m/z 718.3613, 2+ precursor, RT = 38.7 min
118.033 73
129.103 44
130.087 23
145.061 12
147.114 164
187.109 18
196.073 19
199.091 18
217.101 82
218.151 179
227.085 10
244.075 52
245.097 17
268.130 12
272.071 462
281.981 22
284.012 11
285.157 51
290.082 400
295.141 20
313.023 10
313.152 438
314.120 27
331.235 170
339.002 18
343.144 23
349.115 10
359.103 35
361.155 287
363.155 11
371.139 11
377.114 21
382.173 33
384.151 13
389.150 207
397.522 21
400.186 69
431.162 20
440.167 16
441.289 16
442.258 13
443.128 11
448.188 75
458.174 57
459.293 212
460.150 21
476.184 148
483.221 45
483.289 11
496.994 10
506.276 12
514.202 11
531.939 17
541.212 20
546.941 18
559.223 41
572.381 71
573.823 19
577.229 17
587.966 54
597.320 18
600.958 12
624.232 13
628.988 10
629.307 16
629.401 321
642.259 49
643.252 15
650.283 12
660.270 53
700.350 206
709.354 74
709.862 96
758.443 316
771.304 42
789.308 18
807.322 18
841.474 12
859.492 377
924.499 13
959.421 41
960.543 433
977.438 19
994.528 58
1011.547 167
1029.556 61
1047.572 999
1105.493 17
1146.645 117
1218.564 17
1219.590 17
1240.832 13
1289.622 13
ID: (ac)-SC(cam)VSTTEGIQLAK
Estimated probability: 99%
Calculated monoisotopic mass: 1434.7024 Da
Mass error: +3.9 ppm
Matched intensity: 72%
Backbone bonds with an ion: 11 of 12
Protein: Rho-related BTB domain-containing protein 3 (RHOBTB3, O94955)
Location: 154-166
Species: Homo sapiens
Measured neutral mass: 1434.708 Da
Peak annotations:
129.103,y1-H2O
130.087,y1-NH3
147.114,y1
187.109,internal-VS
218.151,y2
272.071,b2-H2O
290.082,b2
331.235,y3
361.155,a3
371.139,b3-H2O
389.150,b3
448.188,a4
458.174,b4-H2O
459.293,y4
476.184,b4
559.223,b5-H2O
572.381,y5
573.823,y11²⁺
577.229,b5
629.401,y6
660.270,b6-H2O
709.354,prec-H2O²⁺
758.443,y7
789.308,b7-H2O
807.322,b7
841.474,y8-H2O
859.492,y8
959.421,b9-H2O
960.543,y9
977.438,b9
1029.556,y10-H2O
1047.572,y10
1105.493,b10
1146.645,y11
1218.564,b11
1289.622,b12

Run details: Organism: Homo sapiens. Fragmentation type: HCD.